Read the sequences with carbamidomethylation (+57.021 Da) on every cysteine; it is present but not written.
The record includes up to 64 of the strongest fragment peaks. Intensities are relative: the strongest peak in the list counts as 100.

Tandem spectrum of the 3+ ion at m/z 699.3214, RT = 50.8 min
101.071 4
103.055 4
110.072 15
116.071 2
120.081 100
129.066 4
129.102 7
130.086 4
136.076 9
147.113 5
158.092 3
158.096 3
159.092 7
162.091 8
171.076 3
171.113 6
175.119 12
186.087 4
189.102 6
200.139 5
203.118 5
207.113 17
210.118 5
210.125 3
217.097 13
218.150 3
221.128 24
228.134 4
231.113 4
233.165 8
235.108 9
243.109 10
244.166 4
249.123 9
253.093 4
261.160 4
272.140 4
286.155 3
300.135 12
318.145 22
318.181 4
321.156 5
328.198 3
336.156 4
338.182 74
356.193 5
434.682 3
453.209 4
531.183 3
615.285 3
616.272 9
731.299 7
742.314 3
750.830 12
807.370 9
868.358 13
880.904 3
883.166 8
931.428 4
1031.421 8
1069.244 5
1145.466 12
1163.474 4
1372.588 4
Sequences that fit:
1. FSTFLGANINYHDYDYR, firm
PTMs: none
Chemical formula: C97H130N24O29
Calculated mass: 2094.9436 Da
Mass error: -0.6 ppm
Intensity explained: 81%
Order not fixed by the main ion series: F1-S2, G6-A7, N8-I9
Fragment ions: [(101.071, "int(GA-CO)"), (110.072, "immonium H"), (120.081, "immonium F"), (129.066, "int(GA)"), (136.076, "immonium Y"), (158.092, "y1-NH3"), (171.113, "int(LG)"), (175.119, "y1"), (186.087, "int(AN)"), (200.139, "int(NI-CO)"), (207.113, "a2"), (217.097, "b2-H2O"), (221.128, "int(TF-CO)"), (228.134, "int(NI)"), (231.113, "int(TF-H2O)"), (233.165, "int(FL-CO)"), (235.108, "b2"), (243.109, "int(GAN)"), (249.123, "int(TF)"), (253.093, "int(HD)"), (261.160, "int(FL)"), (318.145, "b3-H2O"), (318.181, "int(FLG)"), (321.156, "y2-NH3"), (336.156, "b3"), (338.182, "y2"), (356.193, "int(LGAN)"), (434.682, "y6^2+"), (453.209, "y3"), (531.183, "int(HDYD)"), (616.272, "y4"), (731.299, "y5"), (742.314, "y12-NH3^2+"), (750.830, "y12^2+"), (807.370, "y13^2+"), (868.358, "y6"), (880.904, "y14^2+"), (931.428, "y15^2+"), (1031.421, "y7"), (1145.466, "y8"), (1372.588, "y10")]

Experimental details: The enzyme used for digestion was trypsin. Instrument of acquisition: Q Exactive.